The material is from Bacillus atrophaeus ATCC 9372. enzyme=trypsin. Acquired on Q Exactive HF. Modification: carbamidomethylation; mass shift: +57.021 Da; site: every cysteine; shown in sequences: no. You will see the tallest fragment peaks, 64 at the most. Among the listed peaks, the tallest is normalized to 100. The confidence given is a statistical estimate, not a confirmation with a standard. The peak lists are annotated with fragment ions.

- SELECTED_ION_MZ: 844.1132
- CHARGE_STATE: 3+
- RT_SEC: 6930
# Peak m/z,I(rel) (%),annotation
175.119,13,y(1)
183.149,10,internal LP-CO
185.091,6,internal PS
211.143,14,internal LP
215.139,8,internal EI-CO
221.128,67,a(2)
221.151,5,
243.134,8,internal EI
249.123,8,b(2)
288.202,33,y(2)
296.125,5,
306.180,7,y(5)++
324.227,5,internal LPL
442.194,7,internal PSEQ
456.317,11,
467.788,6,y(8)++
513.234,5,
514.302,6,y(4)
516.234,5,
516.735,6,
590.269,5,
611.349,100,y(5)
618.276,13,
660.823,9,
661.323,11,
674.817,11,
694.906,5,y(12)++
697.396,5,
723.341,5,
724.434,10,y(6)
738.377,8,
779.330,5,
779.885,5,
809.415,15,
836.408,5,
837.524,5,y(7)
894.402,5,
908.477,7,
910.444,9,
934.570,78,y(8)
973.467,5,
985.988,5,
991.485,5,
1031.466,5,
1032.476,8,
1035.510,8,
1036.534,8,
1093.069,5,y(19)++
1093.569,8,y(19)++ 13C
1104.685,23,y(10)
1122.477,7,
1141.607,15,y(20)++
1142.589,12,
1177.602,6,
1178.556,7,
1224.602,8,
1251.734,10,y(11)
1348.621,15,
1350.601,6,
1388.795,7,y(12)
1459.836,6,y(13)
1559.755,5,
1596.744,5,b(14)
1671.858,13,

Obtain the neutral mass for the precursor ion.
2529.318 Da, i.e. (m/z − 1.00728) × 3.

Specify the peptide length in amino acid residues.
It contains 22 residues.

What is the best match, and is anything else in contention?
* TFPSEQAFYAHFGLPLIPPEIR | near certain
Probable second peptide in the scan: ENKVPFFGICLGMQVASIEYAR (3+, m/z 843.76): y(6) 738.377, y(7) 809.415, y(8) 908.477, y(9) 1036.534, y(11) 1224.602